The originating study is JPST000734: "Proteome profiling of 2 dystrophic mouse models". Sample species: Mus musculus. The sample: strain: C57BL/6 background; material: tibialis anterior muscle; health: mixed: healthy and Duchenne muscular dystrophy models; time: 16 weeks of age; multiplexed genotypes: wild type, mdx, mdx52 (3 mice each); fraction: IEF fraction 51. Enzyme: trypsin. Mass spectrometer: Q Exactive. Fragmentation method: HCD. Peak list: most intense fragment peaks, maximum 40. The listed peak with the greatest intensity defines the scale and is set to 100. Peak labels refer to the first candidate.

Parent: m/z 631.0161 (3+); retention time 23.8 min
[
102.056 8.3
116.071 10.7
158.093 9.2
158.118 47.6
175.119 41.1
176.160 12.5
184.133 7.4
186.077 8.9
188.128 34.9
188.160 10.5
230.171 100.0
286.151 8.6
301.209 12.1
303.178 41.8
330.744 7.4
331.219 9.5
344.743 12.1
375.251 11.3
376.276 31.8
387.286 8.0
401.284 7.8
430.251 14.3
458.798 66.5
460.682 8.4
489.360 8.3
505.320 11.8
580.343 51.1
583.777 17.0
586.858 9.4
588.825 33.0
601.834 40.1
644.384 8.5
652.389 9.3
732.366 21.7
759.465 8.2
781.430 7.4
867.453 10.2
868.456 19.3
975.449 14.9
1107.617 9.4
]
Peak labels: [(230.171, "whole tag"), (458.798, "b4 2+"), (580.343, "b6 2+"), (303.178, "y2"), (175.119, "y1"), (732.366, "y6"), (975.449, "y8"), (344.743, "b2 2+"), (331.219, "b1"), (158.093, "y1-NH3"), (286.151, "y2-NH3"), (102.056, "imm E"), (401.284, "b3 2+")]
Candidates:
  (+229.16)-TK(+229.16)IDQDVSNEQR	0.99
Modifications: a TMT 6/10/11-plex tag on the N-terminus and a TMT 6/10/11-plex tag on K2
Calculated mass: 1890.0212 Da
Precursor error: +2.8 ppm
Intensity explained: 48%
Cleavages seen: 7 of 11
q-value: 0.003
Measured neutral mass: 1890.026 Da